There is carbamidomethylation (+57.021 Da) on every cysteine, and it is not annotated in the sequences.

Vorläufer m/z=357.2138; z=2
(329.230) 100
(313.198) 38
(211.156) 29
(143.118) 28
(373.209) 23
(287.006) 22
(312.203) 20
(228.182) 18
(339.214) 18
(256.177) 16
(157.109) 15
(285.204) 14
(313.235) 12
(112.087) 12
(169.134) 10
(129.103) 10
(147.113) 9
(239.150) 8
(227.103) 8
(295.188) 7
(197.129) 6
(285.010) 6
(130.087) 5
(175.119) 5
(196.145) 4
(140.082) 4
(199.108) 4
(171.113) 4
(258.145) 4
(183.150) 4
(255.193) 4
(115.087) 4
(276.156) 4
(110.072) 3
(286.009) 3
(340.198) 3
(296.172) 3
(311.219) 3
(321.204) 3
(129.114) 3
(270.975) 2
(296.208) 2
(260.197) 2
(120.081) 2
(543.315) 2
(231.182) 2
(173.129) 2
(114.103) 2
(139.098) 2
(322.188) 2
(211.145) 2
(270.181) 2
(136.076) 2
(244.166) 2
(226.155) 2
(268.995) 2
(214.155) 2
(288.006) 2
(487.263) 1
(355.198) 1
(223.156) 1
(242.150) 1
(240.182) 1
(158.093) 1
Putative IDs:
#1 GIAVPEK: very likely, 95%
Mods: none
Molecular formula: C32H56N8O10
Monoisotopic mass: 712.4119 Da
Precursor error: +1.5 ppm
Matched intensity: 17%
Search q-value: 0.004
Precursor neutral mass: 712.413 Da
Residues whose order the peaks leave open: G1-I2
Fragment ions: {"y1+": 147.113, "y2+": 276.156, "y3+": 373.209, "y5+": 543.315, "b2+": 171.113, "b3+": 242.150, "y1-H2O+": 129.103, "y1-NH3+": 130.087, "y2-H2O+": 258.145, "y3-H2O+": 355.198, "a2+": 143.118, "a3+": 214.155}

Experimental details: organism=Mus musculus. Recorded for this sample: strain: C57BL/6J; material: isolated lung alveolar type 2 cells; genotype: wild type (WT/CreERT). Enzyme: trypsin. Acquired on Q Exactive HF with HCD.